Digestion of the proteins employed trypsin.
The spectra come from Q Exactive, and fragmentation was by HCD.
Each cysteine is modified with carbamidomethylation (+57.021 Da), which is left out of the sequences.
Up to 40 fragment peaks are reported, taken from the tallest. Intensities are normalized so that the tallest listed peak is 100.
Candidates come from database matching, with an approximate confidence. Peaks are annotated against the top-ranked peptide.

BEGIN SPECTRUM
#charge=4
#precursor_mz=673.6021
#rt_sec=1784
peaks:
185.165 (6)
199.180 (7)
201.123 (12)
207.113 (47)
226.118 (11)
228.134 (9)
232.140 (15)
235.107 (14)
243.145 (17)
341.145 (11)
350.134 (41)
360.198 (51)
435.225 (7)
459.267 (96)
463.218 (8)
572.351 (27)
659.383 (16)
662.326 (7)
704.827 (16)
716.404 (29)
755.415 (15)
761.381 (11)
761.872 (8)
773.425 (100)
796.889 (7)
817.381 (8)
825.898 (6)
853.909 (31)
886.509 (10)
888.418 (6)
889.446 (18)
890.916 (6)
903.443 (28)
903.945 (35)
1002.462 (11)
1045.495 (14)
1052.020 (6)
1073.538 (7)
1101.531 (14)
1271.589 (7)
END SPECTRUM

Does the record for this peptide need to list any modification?
None to report.

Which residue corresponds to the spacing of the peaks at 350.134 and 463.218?
With a residue mass of 113.084, leucine or isoleucine (L/I) matches the gap of 113.084.

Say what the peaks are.
y2 +GR: 232.140
y3 +Q: 360.198
y4 +V: 459.267
y5 +L: 572.351
y6 +S: 659.383
y7 +G: 716.404
y8 +G: 773.425
y9 +I: 886.509
b2 +SF: 235.107
b3 +D: 350.134
b4 +I: 463.218
b10: 1045.495
b12 +PE: 1271.589
b13^2 +H: 704.827
b15^2 +LA: 796.889
b17^2 +GG: 853.909
b18^2 +V: 903.443
y8-H2O: 755.415
a2: 207.113
a4: 435.225
SL internal: 201.123
PGA internal: 226.118
IN internal: 228.134
NK internal: 243.145
PGAD internal: 341.145
b18^2 13C: 903.945

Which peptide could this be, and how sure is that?
SFDINKPGADPEHLAGGVIGGSLVQGR, confident

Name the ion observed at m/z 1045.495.
The identity of the m/z 1045.495 peak is b10: the first 10 residues (SFDINKPGAD), charge 1+.

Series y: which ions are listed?
y2, y3, y4, y5, y6, y7, y8 and y9.